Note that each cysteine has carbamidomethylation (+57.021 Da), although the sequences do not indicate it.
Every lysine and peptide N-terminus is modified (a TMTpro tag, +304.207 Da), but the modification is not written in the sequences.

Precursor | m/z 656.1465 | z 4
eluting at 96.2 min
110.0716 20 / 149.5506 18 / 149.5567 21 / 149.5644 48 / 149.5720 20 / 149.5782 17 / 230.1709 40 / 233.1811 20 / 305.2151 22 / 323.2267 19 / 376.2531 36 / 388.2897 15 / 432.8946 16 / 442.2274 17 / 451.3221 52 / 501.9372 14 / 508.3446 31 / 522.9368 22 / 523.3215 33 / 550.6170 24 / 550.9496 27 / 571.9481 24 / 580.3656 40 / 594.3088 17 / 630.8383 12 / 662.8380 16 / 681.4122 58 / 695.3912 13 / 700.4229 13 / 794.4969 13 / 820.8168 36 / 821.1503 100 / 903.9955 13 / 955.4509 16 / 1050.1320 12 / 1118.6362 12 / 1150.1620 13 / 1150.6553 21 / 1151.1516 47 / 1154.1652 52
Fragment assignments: 451.3221 y1, 580.3656 y2, 695.3912 y3, 1050.1320 y10++, 700.4229 y10+++, 376.2531 b1, 523.3215 b2, 681.4122 b10+++, 305.2151 intact tag
Interpretation: AFPLKAEEKDEK
Probability correct: 90%
Calculated monoisotopic mass: 2620.5582 Da
Precursor error: -0.5 ppm
Matched intensity: 26%
Bonds covered: 5 of 11
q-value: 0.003
Source protein: CD2-associated protein (Cd2ap, Q9JLQ0)

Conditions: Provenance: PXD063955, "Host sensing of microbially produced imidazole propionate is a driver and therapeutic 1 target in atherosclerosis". Source organism: Mus musculus. The proteins were cleaved with trypsin. Acquired on Orbitrap Fusion with HCD.